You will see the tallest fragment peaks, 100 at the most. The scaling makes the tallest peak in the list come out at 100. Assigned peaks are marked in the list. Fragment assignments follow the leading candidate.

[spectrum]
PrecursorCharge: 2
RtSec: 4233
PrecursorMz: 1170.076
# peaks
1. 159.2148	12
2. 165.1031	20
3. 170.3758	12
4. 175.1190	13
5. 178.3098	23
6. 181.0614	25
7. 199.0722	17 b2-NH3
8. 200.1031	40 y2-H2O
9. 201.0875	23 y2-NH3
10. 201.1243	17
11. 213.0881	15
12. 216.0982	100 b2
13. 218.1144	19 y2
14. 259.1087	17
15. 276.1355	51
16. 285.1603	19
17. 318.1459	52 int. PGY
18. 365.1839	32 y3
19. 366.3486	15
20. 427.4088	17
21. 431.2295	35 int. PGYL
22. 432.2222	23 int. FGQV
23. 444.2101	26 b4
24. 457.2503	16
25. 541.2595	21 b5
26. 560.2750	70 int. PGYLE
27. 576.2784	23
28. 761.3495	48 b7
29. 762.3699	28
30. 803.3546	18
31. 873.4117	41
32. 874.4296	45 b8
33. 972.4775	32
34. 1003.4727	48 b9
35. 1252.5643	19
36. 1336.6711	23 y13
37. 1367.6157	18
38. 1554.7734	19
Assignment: SQLDPGYLEPLGEGSFGQVFQA
Match confidence: highly likely, 90%
PTMs: none
Matched intensity: 57%
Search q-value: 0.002
Measured neutral mass: 2338.137 Da
Order not shown by the fragments: S1-Q2, L3-D4, G6-Y7, P10-V19, Q21-A22

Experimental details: Enzyme used for proteolysis: trypsin. The experiment used Orbitrap Fusion Lumos as its mass spectrometer.